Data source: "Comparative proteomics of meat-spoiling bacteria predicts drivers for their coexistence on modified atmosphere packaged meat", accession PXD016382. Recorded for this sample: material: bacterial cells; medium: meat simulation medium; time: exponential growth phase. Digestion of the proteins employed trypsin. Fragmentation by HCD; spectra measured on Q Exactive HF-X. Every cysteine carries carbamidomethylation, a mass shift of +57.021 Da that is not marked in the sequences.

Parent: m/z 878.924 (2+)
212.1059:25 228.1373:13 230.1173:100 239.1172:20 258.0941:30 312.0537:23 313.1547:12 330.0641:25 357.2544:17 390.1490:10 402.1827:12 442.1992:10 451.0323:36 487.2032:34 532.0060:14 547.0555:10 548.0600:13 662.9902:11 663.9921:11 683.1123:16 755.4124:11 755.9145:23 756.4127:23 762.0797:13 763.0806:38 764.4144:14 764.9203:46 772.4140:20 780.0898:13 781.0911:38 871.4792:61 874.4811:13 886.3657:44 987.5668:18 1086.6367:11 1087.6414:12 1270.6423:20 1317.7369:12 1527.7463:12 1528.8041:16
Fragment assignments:
230.12	y2
871.48	b7
886.37	y8
487.20	y4
212.11	y2-18
1270.64	b11
772.41	b6
239.12	b2
402.18	b3
390.15	y3
Likeliest peptide: THYKLEVPGMNPCPN [confident, 99%]
Molecular formula: C76H117N21O23S2
Intensity explained: 38%
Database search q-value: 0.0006
Observed mass: 1755.833 Da
Peptide ends: one end was not made by the enzyme
Order taken from the database: T1-H2, K4-E6, P8-N11, P14-N15